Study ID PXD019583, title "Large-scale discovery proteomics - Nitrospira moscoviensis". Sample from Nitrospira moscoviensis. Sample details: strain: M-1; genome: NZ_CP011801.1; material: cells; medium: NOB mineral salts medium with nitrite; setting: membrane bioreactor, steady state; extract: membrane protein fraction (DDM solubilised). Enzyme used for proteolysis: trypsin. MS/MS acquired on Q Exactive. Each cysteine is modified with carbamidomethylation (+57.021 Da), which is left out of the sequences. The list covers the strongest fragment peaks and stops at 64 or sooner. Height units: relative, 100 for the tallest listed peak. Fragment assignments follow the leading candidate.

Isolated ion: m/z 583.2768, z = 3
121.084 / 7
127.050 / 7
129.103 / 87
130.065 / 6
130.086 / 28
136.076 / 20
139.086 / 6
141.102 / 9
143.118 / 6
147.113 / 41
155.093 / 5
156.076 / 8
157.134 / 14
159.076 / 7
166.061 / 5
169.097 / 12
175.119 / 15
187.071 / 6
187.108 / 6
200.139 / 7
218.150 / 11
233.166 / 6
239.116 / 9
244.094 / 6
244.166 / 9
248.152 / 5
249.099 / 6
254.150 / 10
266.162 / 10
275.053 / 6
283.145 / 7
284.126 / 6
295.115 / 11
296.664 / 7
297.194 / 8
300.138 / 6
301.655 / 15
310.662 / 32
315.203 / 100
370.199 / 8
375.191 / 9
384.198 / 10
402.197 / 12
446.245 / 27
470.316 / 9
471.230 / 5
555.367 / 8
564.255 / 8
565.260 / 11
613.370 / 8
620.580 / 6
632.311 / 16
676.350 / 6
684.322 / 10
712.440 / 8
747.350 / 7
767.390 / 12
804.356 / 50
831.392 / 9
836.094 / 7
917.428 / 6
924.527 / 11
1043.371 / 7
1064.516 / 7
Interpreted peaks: {"129.10": "y1-H2O", "130.09": "y1-NH3", "147.11": "y1", "200.14": "y2-H2O", "218.15": "y2", "244.09": "int(GDA)", "248.15": "b2-H2O", "266.16": "b2", "297.19": "y3-H2O", "300.14": "int(MPA)", "315.20": "y3", "446.25": "y4", "632.31": "y6", "684.32": "b6", "767.39": "b7-CH4SO", "804.36": "y8", "831.39": "b7", "917.43": "y9", "1064.52": "y10"}
Potential peptides:
1. HKPSSM[Oxidation]FLGDADMPAK, 99%
Mods: oxidation on M6; Monoisotopic mass: 1746.8069 Da; Precursor mass error: +0.9 ppm; Bonds covered: 9 of 15; From protein: Rieske iron-sulfur protein (NITMOv2_4519, A0A0K2GIW0); Species: Nitrospira moscoviensis; Observed mass: 1746.809 Da; Order not fixed by the main ion series: H1-K2, P3-M6, G9-D10, A11-D12